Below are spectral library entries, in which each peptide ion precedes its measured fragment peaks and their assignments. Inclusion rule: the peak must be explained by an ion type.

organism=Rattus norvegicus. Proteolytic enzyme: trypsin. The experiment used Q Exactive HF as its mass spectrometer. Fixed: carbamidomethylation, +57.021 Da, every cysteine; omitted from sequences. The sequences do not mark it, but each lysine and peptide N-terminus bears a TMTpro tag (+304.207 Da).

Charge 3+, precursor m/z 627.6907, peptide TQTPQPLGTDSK
183.149 32 int(PL-CO)
198.123 5 int(PQ-CO)
211.144 10 int(PL)
226.118 30 int(PQ)
268.165 7 int(PLG)
305.214 6 tag ion
369.213 2 int(PLGT)
406.261 13 b1
451.319 17 y1
484.240 5 int(PLGTD)
506.325 3 a2
516.310 7 b2-H2O
534.320 36 b2
538.352 37 y2
566.324 4 y8-H2O²⁺
607.373 14 a3
617.357 23 b3-H2O
618.343 2 b3-NH3
635.368 100 b3
653.379 24 y3
714.410 6 b4-H2O
732.425 2 b4
754.426 15 y4
793.437 20 y5-H2O
811.447 62 y5
832.484 20 a5
842.470 2 b5-H2O
843.449 2 b5-NH3
860.479 73 b5
906.520 6 y6-H2O
924.531 12 y6
957.532 5 b6
1003.574 16 y7-H2O
1021.584 41 y7
How sure: near certain

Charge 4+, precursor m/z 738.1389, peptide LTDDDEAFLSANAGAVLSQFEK
120.081 80 imm. F
186.087 3 int(AN)
201.123 4 int(LS)
216.098 5 int(SQ)
245.077 7 int(DE)
305.215 9 tag ion
314.147 5 int(ANAG)
418.299 13 b1
451.320 41 y1
519.346 7 b2
562.352 9 y2-H2O
580.363 39 y2
634.374 10 b3
727.431 43 y3
749.400 21 b4
837.479 6 y4-H2O
838.463 6 y4-NH3
846.418 4 b5-H2O
855.489 11 y4
864.427 46 b5
942.522 30 y5
975.458 5 b6-H2O
993.469 51 b6
1036.512 5 a7
1046.496 6 b7-H2O
1055.606 18 y6
1064.507 100 b7
1154.676 6 y7
1183.579 5 a8
1211.575 36 b8
1282.735 4 y9
1324.661 13 b9
1393.677 6 b10-H2O
1411.691 5 b10
1667.808 14 b13
1706.808 3 b14-H2O
1724.827 3 b14
How sure: near certain

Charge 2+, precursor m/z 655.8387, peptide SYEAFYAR
112.087 4 imm. R-NH3
120.081 26 imm. F
136.076 24 imm. Y
158.092 6 y1-NH3
175.119 37 y1
229.129 6 y2-NH3
246.156 4 y2
305.215 30 tag ion
392.193 4 y3-NH3
392.247 4 b1
409.220 4 y3
627.325 24 y5
684.352 13 b3
755.390 23 b4
874.464 4 a5
902.458 19 b5
919.431 6 y7
1310.670 100 parent
How sure: near certain

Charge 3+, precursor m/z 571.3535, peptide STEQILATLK
157.134 1 int(LA-CO)
173.092 2 int(AT)
185.128 2 int(LA)
199.180 1 int(IL-CO)
227.175 1 int(IL)
268.166 3 int(LAT-H2O)
286.176 1 int(LAT)
305.214 3 tag ion
392.246 4 b1
451.320 41 y1
475.284 4 b2-H2O
493.294 8 b2
564.404 19 y2
594.342 2 a3
604.326 7 b3-H2O
622.337 29 b3
647.441 2 y3-H2O
665.452 22 y3
718.478 9 y4-H2O
722.401 7 a4
732.383 3 b4-H2O
736.489 19 y4
750.395 100 b4
831.562 4 y5-H2O
835.485 6 a5
846.454 1 b5-NH3
849.573 5 y5
863.479 44 b5
976.563 6 b6
1130.637 2 b8-H2O
How sure: near certain

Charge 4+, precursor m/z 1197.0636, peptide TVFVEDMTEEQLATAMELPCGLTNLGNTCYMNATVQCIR
175.119 20 y1
231.097 12 int(TE)
240.098 9 int(EQ-H2O)
241.082 8 int(EE-H2O)
258.091 9 int(PC)
258.108 13 int(EQ)
259.092 11 int(EE)
315.112 15 int(PCG)
360.140 14 int(TEE)
369.140 10 int(EEQ-H2O)
387.151 9 int(EEQ)
406.262 7 b1
428.196 16 int(LPCG)
448.233 21 y3
488.199 10 int(TEEQ)
505.330 19 b2
529.244 8 int(PCGLT)
576.292 45 y4
643.287 12 int(PCGLTN)
652.399 40 b3
675.361 23 y5
751.467 74 b4
776.408 42 y6
847.445 30 y7
880.509 61 b5
961.488 48 y8
995.537 82 b6
1092.528 40 y9
1126.577 100 b7
1209.614 81 b8-H2O
1227.625 100 b8
1255.592 31 y10
1338.657 91 b9-H2O
1356.667 54 b9
1415.623 36 y11
1467.701 18 b10-H2O
1485.710 80 b10
1516.670 26 y12
1595.756 15 b11-H2O
1613.774 33 b11
1630.713 17 y13
1669.711 14 y14-H2O
1687.734 66 y14
1708.842 12 b12-H2O
1726.852 93 b12
1797.888 15 b13
1800.819 15 y15
1880.926 9 b14-H2O
1898.939 8 b14
1914.861 12 y16
1951.964 15 b15-H2O
2015.911 11 y17
2212.049 7 b17-H2O
2425.075 36 y21-H2O
2443.098 79 y21
2556.183 13 y22
How sure: near certain

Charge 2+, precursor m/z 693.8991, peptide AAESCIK
305.214 7 tag ion
348.256 5 a1
376.251 12 b1
447.288 6 b2
451.320 14 y1
548.336 2 a3
564.404 5 y2
576.331 9 b3
645.355 1 b4-H2O
663.363 5 b4
724.434 6 y3
795.398 4 a5
805.383 2 b5-H2O
811.466 12 y4
823.393 13 b5
908.483 3 a6
936.477 10 b6
940.509 6 y5
1011.546 10 y6
1386.789 100 parent
How sure: near certain